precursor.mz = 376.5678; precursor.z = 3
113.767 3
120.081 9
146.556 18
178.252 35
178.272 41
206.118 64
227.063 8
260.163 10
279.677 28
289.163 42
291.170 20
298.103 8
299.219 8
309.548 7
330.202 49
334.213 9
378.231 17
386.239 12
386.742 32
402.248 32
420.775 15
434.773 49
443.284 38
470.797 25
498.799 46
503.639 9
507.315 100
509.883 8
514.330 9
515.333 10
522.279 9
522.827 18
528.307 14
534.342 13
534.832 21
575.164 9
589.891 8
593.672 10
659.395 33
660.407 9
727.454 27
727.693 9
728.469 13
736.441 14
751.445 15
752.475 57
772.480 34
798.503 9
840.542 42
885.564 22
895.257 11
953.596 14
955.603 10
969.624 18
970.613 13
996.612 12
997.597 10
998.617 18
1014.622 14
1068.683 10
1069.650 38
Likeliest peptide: DRLRTLLQL 99%
Modifications: none
Chemical formula: C49H90N16O14
Error: -0.6 ppm
Cleavages seen: 7 of 8
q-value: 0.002
Source protein: DNA-directed RNA polymerase I subunit RPA1 (POLR1A, O95602)
Fragment matches: 260.163 is y2, 279.677 is c4++, 289.163 is c2, 330.202 is c5++, 378.231 is b6++, 386.742 is c6++, 402.248 is c3, 420.775 is z7++, 434.773 is b7++, 443.284 is c7++, 498.799 is b8++, 507.315 is c8++, 659.395 is c5, 727.454 is z6, 728.469 is z6+H, 772.480 is c6, 840.542 is z7, 885.564 is c7

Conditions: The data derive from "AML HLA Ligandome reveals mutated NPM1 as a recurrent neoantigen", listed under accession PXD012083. Sample from Homo sapiens. Conditions of this sample: clinical group: acute myeloid leukemia; extract: HLA-bound peptides (immunoprecipitation). These are peptides measured without any protease digest. These are EThcD spectra.